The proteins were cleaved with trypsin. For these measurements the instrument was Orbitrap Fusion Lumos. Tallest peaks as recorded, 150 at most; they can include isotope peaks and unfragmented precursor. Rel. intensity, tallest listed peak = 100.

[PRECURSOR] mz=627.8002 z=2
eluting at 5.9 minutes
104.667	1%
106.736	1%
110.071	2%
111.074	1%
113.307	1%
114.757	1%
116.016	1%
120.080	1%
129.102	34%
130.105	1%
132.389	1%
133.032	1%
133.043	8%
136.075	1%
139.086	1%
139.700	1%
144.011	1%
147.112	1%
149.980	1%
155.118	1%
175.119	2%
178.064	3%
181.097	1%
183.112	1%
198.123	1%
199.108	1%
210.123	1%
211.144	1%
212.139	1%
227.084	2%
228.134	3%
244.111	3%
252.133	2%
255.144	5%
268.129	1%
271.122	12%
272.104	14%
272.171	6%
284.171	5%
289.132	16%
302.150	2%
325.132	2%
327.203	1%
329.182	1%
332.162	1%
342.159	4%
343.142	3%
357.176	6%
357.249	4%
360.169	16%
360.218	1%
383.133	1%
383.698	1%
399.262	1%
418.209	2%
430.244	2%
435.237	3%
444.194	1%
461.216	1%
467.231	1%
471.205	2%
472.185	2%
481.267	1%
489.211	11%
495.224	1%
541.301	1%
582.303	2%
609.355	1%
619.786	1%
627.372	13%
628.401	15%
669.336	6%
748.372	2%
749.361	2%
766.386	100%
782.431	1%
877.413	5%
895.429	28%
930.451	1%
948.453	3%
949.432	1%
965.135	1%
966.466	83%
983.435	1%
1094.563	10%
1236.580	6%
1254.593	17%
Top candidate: C(cam)KAEPSFYPR, secure
Modifications: carbamidomethylation on C1
Elemental formula: C56H83N15O16S
Theoretical neutral mass: 1253.5863 Da
Precursor mass error: -0.4 ppm
Backbone bonds with an ion: 9 of 9
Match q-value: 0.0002
Observed mass: 1253.586 Da
Order not fixed by the main ion series: none
Fragment assignments: 175.12 -> y1; 272.17 -> y2; 435.24 -> y3; 582.30 -> y4; 669.34 -> y5; 766.39 -> y6; 383.70 -> y6(2+); 895.43 -> y7; 966.47 -> y8; 1094.56 -> y9; 289.13 -> b2; 360.17 -> b3; 489.21 -> b4; 983.44 -> b8; 255.14 -> y2-17; 418.21 -> y3-17; 748.37 -> y6-18; 749.36 -> y6-17; 877.41 -> y7-18; 948.45 -> y8-18; 949.43 -> y8-17; 271.12 -> b2-18; 272.10 -> b2-17; 342.16 -> b3-18; 343.14 -> b3-17; 471.21 -> b4-18; 472.19 -> b4-17; 133.04 -> a1; 461.22 -> a4; 1254.59 -> precursor; 329.18 -> internal-KAE; 332.16 -> internal-PSF; 495.22 -> internal-PSFY; 120.08 -> Imm-F; 136.08 -> Imm-Y